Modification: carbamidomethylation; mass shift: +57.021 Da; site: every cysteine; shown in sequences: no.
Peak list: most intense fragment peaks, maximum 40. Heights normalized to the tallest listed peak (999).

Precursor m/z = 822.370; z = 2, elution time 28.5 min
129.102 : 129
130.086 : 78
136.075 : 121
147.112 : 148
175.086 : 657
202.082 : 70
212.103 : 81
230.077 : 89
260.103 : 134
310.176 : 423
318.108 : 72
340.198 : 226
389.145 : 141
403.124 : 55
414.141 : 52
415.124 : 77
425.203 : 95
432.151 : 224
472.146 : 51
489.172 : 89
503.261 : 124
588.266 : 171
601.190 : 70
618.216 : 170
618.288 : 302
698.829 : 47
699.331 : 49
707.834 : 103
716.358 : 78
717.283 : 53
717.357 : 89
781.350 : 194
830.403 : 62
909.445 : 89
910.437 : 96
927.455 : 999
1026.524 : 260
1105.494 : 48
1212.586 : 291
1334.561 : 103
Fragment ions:
147.112	y1
310.176	y2
425.203	y3
588.266	y4
716.358	y5
830.403	y6
927.455	y7
1026.524	y8
1212.586	y10
707.834	y11^2
230.077	b2
432.151	b3
489.172	b4
618.216	b5
717.283	b6
1334.561	b11
129.102	y1-H2O
130.086	y1-NH3
699.331	y5-NH3
909.445	y7-H2O
910.437	y7-NH3
698.829	y11-H2O^2
414.141	b3-H2O
415.124	b3-NH3
472.146	b4-NH3
601.190	b5-NH3
202.082	a2
212.103	internal PN
260.103	internal W[+15.9949]G
318.108	internal DW[+15.9949]
340.198	internal PNK
389.145	internal W[+15.9949]GE
503.261	internal PNKY
618.288	internal PNKYD
781.350	internal PNKYDY
136.075	immonium Y
Proposed peptide: NDW[+15.9949]GEVPNKYDYK 90%
Explained intensity: 87%
Bond coverage: 11 of 12
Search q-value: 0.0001
Residues the ladder does not order: N1-D2

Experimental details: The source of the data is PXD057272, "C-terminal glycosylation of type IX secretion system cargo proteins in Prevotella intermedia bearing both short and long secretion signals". The sample was prepared from Prevotella intermedia ATCC 25611 = DSM 20706. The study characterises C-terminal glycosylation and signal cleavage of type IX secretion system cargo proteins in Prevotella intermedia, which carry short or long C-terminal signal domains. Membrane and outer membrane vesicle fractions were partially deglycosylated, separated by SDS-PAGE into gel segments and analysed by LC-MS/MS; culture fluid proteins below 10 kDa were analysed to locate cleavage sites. Peptides were produced with trypsin as the protease. The instrument used was Orbitrap Fusion Lumos.